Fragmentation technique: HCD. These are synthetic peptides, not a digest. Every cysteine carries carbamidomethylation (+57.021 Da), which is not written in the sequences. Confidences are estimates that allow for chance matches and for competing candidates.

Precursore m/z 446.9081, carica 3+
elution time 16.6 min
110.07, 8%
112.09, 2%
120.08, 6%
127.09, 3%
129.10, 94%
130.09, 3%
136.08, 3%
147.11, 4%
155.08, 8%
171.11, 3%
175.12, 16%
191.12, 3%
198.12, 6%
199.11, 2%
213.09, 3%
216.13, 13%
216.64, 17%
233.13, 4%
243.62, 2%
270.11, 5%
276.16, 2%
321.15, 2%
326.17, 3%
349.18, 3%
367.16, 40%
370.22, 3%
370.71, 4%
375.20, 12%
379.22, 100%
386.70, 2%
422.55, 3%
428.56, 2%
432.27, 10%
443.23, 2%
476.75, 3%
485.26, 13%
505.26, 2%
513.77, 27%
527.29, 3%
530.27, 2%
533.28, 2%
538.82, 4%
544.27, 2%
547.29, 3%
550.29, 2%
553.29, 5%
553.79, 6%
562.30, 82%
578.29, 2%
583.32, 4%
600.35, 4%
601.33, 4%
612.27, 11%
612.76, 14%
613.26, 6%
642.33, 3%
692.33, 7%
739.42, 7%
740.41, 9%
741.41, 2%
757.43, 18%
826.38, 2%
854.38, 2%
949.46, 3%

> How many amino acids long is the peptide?
Residue count: 12.

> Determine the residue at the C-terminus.
Arginine (R).

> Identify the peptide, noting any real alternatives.
SKPGPDPLDTRR
Match probability: 99%

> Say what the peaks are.
175.12 y(1), 432.27 y(3), 216.64 y(3)^2+, 547.29 y(4), 757.43 y(6), 379.22 y(6)^2+, 485.26 y(8)^2+, 513.77 y(9)^2+, 562.30 y(10)^2+, 375.20 y(10)^3+, 216.13 b(2), 530.27 y(4)-NH3, 739.42 y(6)-H2O, 370.22 y(6)-H2O^2+, 370.71 y(6)-NH3^2+, 476.75 y(8)-NH3^2+, 505.26 y(9)-NH3^2+, 553.29 y(10)-H2O^2+, 553.79 y(10)-NH3^2+, 198.12 b(2)-H2O, 199.11 b(2)-NH3, 127.09 PG-CO internal, 155.08 PG internal, 213.09 PD internal, 270.11 GPD internal, 326.17 DPL internal, 367.16 PGPD internal, 583.32 PLDTR internal, 112.09 immonium R-NH3